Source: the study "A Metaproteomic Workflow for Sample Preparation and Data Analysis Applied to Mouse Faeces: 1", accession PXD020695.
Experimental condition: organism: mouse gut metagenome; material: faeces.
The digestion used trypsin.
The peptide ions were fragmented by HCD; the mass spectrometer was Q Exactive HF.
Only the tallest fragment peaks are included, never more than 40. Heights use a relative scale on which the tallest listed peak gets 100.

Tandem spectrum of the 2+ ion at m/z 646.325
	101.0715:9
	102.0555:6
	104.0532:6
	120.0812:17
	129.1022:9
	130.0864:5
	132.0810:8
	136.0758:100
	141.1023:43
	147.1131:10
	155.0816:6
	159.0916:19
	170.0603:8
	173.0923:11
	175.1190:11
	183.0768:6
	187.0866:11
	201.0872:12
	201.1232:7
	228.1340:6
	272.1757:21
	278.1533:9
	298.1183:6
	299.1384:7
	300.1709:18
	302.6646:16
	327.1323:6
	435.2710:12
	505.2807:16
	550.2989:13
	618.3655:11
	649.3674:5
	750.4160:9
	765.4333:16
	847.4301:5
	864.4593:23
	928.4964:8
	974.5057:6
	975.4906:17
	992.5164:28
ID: EAYYFIGGIMK
Chance of being right: 0.99
Next best: -
Modified residues: none; Elemental formula: C62H90N12O16S; Intensity explained: 46%; Cleavages seen: 7 of 10; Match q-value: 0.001; Precursor neutral mass: 1290.635 Da; Order taken from the database: E1-A2, G7-I9
Peak labels: a1 = 102.06, imm M = 104.05, imm F = 120.08, y1-H2O = 129.10, y1-NH3 = 130.09, imm Y = 136.08, y1 = 147.11, a2 = 173.09, b2-H2O = 183.08, b2 = 201.09, IGG internal = 228.13, y2 = 278.15, YY-CO internal = 299.14, YY internal = 327.13, y5 = 505.28, y6 = 618.37, y7 = 765.43, y8 = 928.50